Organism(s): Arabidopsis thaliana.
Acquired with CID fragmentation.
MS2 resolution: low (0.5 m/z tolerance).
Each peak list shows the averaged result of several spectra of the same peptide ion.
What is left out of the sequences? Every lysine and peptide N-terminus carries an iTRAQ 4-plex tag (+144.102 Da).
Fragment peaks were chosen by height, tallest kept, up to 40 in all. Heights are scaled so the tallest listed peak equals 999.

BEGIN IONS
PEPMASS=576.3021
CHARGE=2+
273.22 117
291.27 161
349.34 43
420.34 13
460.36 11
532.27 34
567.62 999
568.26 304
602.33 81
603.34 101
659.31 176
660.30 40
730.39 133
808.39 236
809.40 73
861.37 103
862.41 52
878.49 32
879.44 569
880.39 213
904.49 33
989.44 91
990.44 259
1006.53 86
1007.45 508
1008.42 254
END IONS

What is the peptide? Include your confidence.
QAGEEAMK [confident]

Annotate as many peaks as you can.
273.22 is b1 or y1-H2O; 291.27 is y1; 567.62 is prec-H2O++; 568.26 is prec-NH3++; 659.31 is b5; 660.30 is b5 13C; 730.39 is b6; 808.39 is y6; 809.40 is y6 13C; 861.37 is b7; 879.44 is y7; 880.39 is y7 13C

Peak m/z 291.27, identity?
The ion y1 accounts for m/z 291.27: the last residue (K), charge 1+.

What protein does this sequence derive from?
Calcium sensing receptor, chloroplastic (CAS, Q9FN48), residues 115 to 122.

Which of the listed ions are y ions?
y1, y6 and y7.

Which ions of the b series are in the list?
b5, b6 and b7.